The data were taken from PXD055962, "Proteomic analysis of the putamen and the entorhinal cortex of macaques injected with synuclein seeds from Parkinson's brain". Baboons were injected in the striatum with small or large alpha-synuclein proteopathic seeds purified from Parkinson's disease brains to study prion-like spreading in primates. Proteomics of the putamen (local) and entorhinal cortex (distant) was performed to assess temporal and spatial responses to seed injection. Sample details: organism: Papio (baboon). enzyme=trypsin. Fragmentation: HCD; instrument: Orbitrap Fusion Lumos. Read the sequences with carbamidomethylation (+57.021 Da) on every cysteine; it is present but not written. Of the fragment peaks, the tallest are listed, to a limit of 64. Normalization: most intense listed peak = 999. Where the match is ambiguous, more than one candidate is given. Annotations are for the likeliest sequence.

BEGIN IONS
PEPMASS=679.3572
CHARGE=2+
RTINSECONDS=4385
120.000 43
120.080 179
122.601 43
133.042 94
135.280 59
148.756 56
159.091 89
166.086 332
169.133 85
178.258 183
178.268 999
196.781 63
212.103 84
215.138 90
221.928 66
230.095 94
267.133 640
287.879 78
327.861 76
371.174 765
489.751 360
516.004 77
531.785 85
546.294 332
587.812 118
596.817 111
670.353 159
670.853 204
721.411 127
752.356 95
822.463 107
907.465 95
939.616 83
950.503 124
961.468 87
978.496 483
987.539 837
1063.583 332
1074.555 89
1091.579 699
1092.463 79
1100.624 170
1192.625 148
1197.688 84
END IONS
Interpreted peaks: y1 (166.086); y2 (267.133); y8 (987.539); y9 (1100.624); b3 (371.174); b7 (907.465); b8 (978.496); b8++ (489.751); b9 (1091.579); b9++ (546.294); b10 (1192.625); b10++ (596.817); b8-NH3 (961.468); b9-NH3 (1074.555); b10-H2O++ (587.812); a1 (133.042); a2 (230.095); a8 (950.503); a9 (1063.583); p-H2O++ (670.353); LT internal (215.138); PRPWAL internal (721.411); immonium F (120.080); immonium W (159.091); p-H2O++ iso1 (670.853)
Rank 1: CPLPRPWALTF
Confidence in the match: 99%
PTMs: only the fixed ones
Chemical formula: C65H96N16O14S
Calculated monoisotopic mass: 1356.7013 Da
Mass error: -1.0 ppm
Intensity explained: 73%
Bonds covered: 6 of 10
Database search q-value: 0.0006
Protein match: Fructose-bisphosphate aldolase (ALDOC, A0A096P398)
Residues: 290-300
Neutral mass: 1356.700 Da
Order not shown by the fragments: C1-P2, P4-W7